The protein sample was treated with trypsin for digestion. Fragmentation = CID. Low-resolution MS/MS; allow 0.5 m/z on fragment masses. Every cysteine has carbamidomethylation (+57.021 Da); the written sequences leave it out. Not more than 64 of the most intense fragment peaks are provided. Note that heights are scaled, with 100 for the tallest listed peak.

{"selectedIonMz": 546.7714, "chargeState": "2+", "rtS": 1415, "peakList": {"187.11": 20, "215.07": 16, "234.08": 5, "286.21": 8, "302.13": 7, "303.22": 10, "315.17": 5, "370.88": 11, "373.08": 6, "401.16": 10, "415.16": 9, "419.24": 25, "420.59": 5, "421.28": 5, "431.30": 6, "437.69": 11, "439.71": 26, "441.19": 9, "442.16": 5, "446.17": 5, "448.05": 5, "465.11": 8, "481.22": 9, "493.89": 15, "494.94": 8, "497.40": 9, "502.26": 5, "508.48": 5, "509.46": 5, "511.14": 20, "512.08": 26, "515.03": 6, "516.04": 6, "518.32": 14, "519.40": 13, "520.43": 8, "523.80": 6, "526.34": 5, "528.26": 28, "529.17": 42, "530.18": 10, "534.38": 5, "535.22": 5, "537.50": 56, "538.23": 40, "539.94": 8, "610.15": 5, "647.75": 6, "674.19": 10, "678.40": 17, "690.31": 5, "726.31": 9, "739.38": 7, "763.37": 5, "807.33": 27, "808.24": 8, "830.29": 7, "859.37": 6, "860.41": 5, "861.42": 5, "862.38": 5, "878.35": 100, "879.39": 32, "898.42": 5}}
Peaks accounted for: y2 +SK (234.08); y4 +GQ (419.24); y5 +V (518.32); y6 +C (678.40); y7 +E (807.33); y8 +A (878.35); y8^2 (439.71); b2 +TL (215.07); b3 +A (286.21); b4 +E (415.16); b6 +CV (674.19); b8 +GQ (859.37); y4-H2O (401.16); y8-NH3 (861.42); a2 (187.11); precursor-H2O^2 (537.50); y7+i (808.24); y8+i (879.39)
Leading candidate: TLAECVGQSK, very strong, 99%
Monoisotopic mass: 1091.5281 Da
Backbone bonds with an ion: 6 of 9
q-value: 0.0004